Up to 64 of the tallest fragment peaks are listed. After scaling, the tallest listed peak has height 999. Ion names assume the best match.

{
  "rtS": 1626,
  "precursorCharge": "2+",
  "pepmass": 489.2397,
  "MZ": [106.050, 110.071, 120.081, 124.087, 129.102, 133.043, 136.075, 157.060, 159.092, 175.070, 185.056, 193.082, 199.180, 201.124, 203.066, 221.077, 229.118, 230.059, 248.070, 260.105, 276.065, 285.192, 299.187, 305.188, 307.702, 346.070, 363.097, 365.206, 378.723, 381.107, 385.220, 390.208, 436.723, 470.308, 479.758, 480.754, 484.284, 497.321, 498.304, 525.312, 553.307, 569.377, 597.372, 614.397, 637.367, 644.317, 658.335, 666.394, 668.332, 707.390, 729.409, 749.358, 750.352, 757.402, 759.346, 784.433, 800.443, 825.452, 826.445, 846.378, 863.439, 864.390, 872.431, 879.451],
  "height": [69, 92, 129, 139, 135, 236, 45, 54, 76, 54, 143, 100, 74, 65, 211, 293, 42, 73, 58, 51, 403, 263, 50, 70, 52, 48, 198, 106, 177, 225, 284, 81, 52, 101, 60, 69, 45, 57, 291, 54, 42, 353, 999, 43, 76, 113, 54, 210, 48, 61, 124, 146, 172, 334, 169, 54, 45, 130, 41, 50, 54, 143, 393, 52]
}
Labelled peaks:
y1: 106.050
y2: 221.077
y3: 381.107
y6: 749.358
y7: 864.390
b2: 229.118
b3: 385.220
b4: 498.304
b5: 597.372
b5 2+: 299.187
b6: 757.402
b7: 872.431
b7 2+: 436.723
y2-H2O: 203.066
y3-H2O: 363.097
y7-H2O: 846.378
a2: 201.124
a4: 470.308
a5: 569.377
a6: 729.409
int(C[Carbamidomethyl]D-CO): 248.070
int(VC[Carbamidomethyl]): 260.105
int(C[Carbamidomethyl]D): 276.065
int(DRIV): 484.284
imm(C(cam)): 133.043
Interpretation: LDRIVC[Carbamidomethyl]DS
Confidence: confident, 99%
Precursor mass error: +0.1 ppm
Explained intensity: 60%
Measured neutral mass: 976.465 Da
Order taken from the database: none

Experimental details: Experimental condition: run type: standard. How were the ions fragmented? By HCD. These are synthetic peptides, not a digest.